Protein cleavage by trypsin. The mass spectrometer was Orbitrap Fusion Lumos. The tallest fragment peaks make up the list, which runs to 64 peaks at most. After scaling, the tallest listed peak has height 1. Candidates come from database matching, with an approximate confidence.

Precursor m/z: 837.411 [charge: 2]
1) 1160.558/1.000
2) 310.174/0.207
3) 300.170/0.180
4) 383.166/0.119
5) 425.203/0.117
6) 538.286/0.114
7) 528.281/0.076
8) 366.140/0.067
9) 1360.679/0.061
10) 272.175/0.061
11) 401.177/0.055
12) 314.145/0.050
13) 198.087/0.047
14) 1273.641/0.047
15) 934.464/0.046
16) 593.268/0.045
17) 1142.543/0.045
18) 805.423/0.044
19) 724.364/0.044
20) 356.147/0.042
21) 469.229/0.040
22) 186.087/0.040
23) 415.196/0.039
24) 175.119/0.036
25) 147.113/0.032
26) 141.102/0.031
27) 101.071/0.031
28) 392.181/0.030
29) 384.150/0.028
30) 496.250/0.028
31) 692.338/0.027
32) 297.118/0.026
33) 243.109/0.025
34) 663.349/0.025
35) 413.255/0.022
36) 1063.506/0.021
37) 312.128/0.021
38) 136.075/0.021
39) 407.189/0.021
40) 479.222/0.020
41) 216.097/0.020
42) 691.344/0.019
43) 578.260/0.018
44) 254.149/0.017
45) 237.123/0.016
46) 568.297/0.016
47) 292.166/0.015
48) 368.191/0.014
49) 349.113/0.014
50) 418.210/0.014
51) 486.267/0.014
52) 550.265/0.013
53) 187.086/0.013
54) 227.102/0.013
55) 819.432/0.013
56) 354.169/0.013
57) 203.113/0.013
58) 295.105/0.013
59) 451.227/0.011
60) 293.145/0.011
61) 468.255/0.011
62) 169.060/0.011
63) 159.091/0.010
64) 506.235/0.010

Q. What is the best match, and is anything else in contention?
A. ANQSIPEELVSMAER - 0.99

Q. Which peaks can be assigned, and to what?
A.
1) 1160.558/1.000 y(10)
2) 310.174/0.207 unassigned
3) 300.170/0.180 unassigned
4) 383.166/0.119 b(4)-H2O
5) 425.203/0.117 unassigned
6) 538.286/0.114 unassigned
7) 528.281/0.076 unassigned
8) 366.140/0.067 unassigned
9) 1360.679/0.061 y(12)
10) 272.175/0.061 unassigned
11) 401.177/0.055 b(4)
12) 314.145/0.050 b(3)
13) 198.087/0.047 internal QS-H2O
14) 1273.641/0.047 y(11)
15) 934.464/0.046 y(8)
16) 593.268/0.045 y(5)
17) 1142.543/0.045 y(10)-H2O
18) 805.423/0.044 y(7)
19) 724.364/0.044 unassigned
20) 356.147/0.042 internal PEE
21) 469.229/0.040 internal IPEE
22) 186.087/0.040 b(2)
23) 415.196/0.039 unassigned
24) 175.119/0.036 y(1)
25) 147.113/0.032 unassigned
26) 141.102/0.031 unassigned
27) 101.071/0.031 immonium Q
28) 392.181/0.030 unassigned
29) 384.150/0.028 b(4)-NH3
30) 496.250/0.028 b(5)-H2O
31) 692.338/0.027 y(6)
32) 297.118/0.026 b(3)-NH3
33) 243.109/0.025 internal NQ
34) 663.349/0.025 unassigned
35) 413.255/0.022 unassigned
36) 1063.506/0.021 y(9)
37) 312.128/0.021 unassigned
38) 136.075/0.021 unassigned
39) 407.189/0.021 unassigned
40) 479.222/0.020 unassigned
41) 216.097/0.020 internal QS
42) 691.344/0.019 unassigned
43) 578.260/0.018 unassigned
44) 254.149/0.017 unassigned
45) 237.123/0.016 unassigned
46) 568.297/0.016 internal PEELV
47) 292.166/0.015 unassigned
48) 368.191/0.014 unassigned
49) 349.113/0.014 unassigned
50) 418.210/0.014 unassigned
51) 486.267/0.014 unassigned
52) 550.265/0.013 unassigned
53) 187.086/0.013 unassigned
54) 227.102/0.013 internal PE
55) 819.432/0.013 unassigned
56) 354.169/0.013 unassigned
57) 203.113/0.013 unassigned
58) 295.105/0.013 unassigned
59) 451.227/0.011 unassigned
60) 293.145/0.011 unassigned
61) 468.255/0.011 unassigned
62) 169.060/0.011 b(2)-NH3
63) 159.091/0.010 unassigned
64) 506.235/0.010 y(4)

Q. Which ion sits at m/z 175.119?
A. The ion y(1) gives the peak at m/z 175.119; it corresponds to the last residue (R), charge 1+.

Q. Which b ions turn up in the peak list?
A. b2, b3 and b4.